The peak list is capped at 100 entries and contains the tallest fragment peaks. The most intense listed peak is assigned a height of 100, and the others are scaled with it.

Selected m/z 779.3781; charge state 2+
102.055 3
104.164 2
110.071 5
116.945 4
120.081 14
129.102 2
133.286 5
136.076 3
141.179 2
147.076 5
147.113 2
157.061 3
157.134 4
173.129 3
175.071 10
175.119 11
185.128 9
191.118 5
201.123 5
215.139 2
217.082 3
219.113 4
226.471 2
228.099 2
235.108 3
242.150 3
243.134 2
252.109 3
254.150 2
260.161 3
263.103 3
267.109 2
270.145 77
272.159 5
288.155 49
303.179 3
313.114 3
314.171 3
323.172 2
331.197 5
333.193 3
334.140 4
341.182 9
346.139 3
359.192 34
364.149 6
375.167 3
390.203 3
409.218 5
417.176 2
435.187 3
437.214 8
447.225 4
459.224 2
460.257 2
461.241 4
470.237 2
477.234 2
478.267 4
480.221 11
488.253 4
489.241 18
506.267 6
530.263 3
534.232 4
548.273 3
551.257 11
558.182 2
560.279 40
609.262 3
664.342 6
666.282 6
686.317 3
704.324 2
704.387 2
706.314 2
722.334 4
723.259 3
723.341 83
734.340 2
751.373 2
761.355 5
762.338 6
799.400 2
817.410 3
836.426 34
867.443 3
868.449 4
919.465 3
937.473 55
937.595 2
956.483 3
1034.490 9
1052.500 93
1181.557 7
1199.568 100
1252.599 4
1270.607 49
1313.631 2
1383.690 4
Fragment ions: y1 175.119, y2 303.179, y4 489.241, y5 560.279, y6 723.341, y7 836.426, y8 937.473, y9 1052.500, y10 1199.568, y11 1270.607, y12 1383.690, b2 175.071, b3 288.155, b4 359.192, b7 722.334, y6-NH3 706.314, y8-H2O 919.465, y9-H2O 1034.490, y10-H2O 1181.557, y11-H2O 1252.599, b2-H2O 157.061, b3-H2O 270.145, b4-H2O 341.182, b5-H2O 488.253, b7-H2O 704.324, b8-H2O 817.410, a2 147.076, a3 260.161, a4 331.197, int LA-CO 157.134, int SL-CO 173.129, int LA 185.128, int AF-CO 191.118, int SL 201.123, int TL 215.139, int DT 217.082, int AF 219.113, int YA 235.108, int SLA-H2O 254.150, int FD 263.103, int SLA 272.159, int AFD 334.140, int FDT-H2O 346.139, int FDT 364.149, int AFDT 435.187, int LAFD 447.225, int FDTL 477.234, Imm-E 102.055, Imm-F 120.081, Imm-Y 136.076
Best candidate: SSLAFDTLYAEGQR
Reliability: 99%
Other possibilities: none
Calculated mass: 1556.7471 Da
Intensity explained: 82%
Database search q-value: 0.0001

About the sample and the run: The digesting enzyme was trypsin. The mass spectrometer used was Orbitrap Exploris 480, with HCD as the fragmentation method.